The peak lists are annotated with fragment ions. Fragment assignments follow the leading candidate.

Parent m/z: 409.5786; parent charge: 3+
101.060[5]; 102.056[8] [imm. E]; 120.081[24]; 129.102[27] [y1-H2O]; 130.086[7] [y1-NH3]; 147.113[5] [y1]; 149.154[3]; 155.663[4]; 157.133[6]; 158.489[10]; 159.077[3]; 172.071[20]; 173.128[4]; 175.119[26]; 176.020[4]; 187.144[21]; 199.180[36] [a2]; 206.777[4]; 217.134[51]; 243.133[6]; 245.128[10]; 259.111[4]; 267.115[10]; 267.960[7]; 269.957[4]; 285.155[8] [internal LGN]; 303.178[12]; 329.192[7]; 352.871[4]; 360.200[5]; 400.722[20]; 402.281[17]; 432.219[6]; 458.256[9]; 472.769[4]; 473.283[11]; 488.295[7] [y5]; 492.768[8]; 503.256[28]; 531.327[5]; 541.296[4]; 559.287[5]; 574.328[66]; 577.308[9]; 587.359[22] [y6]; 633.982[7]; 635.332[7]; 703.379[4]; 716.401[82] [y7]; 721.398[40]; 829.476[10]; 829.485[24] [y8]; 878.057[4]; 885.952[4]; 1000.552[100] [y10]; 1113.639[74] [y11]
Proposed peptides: {"ILGNIEVGRGAK": 0.99}
Modifications: none | Bonds covered: 7 of 11 | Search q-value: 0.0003 | Taxon: Escherichia coli | Precursor neutral mass: 1225.714 Da | Stretches of unproven order: G3-N4, G8-A11

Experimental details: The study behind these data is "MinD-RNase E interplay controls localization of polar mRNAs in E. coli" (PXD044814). Source organism: Escherichia coli. Sample conditions: strain: chi1488 (minicell-producing); material: minicells (cell poles); extract: anti-GFP pull-down of MS2-GFP-bound RNA, on-bead tryptic digest. Proteins were digested with trypsin. Acquisition was done on Q Exactive Plus. Peaks come from MaxQuant's processed lists, in which most multiply charged fragments are given as 1+.